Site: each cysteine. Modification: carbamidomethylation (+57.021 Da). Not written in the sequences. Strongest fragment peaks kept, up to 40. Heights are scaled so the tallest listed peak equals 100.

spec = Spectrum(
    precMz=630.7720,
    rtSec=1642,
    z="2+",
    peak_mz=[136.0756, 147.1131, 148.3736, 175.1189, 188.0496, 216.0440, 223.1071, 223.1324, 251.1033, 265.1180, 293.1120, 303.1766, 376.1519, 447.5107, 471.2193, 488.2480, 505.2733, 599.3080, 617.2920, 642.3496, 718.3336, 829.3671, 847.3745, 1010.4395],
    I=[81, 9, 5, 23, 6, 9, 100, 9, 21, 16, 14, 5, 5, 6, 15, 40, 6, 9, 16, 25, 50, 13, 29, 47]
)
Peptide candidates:
1) SYYETEPSER 99%
Molecular formula: C54H77N13O22
Calculated mass: 1259.5306 Da
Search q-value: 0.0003
Species: Cupriavidus metallidurans
Marked peaks:
a2	223.11
Y immonium	136.08
y6	718.33
y8	1010.44
y4	488.25
y7	847.37
y1	175.12
b2	251.10
YE-CO internal	265.12
y5	617.29
y4-NH3	471.22
YE internal	293.11
y7-H2O	829.37

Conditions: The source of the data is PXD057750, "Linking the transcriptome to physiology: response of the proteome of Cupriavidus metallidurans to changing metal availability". The biological source of the sample is Cupriavidus metallidurans CH34. Conditions of this sample: medium: Tris-buffered mineral salt medium with sodium gluconate. Protease used: trypsin. The instrument in this experiment was Orbitrap Exploris 480; ions were fragmented by HCD.